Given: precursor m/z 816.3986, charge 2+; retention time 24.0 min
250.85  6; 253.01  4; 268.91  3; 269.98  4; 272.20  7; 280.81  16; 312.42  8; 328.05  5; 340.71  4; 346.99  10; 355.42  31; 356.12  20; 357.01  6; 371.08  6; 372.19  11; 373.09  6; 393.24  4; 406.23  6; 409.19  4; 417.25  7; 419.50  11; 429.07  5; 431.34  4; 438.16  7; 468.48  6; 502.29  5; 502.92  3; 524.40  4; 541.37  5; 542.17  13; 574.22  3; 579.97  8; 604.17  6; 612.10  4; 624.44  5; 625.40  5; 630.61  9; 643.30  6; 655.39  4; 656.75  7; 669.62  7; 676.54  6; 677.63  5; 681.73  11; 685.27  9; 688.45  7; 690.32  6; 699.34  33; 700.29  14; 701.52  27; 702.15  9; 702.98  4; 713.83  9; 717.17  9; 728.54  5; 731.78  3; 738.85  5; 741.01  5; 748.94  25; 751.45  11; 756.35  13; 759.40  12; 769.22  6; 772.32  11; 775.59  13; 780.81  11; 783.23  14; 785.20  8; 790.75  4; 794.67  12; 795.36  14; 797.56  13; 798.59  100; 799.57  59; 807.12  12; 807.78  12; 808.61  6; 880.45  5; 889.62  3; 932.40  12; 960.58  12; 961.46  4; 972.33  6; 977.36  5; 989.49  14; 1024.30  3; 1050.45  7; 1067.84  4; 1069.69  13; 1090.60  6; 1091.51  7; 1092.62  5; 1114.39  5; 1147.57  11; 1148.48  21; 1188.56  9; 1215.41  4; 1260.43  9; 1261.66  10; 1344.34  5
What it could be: {"YAHLGTGNYHTGNAR": 0.98}
Elemental formula: C70H102N24O22
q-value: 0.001
Neutral mass: 1630.783 Da
Annotation: 699.34 [y13^2]; 989.49 [y9]; 542.17 [b5]; 932.40 [y8]; 372.19 [b3]; 1147.57 [y11]; 1260.43 [y12]; 417.25 [y4]; 972.33 [y9-NH3]; 643.30 [b6]; 1090.60 [y10]; 1114.39 [b10]; 977.36 [b9]; 1215.41 [b11]; 655.39 [y6]

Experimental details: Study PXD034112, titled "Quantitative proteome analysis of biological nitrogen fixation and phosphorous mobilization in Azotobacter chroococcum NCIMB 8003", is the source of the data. The peptides result from digestion with trypsin. Recorded with CID fragmentation (instrument: Orbitrap Fusion). Fragments were measured at unit resolution, so match them within 0.5 m/z.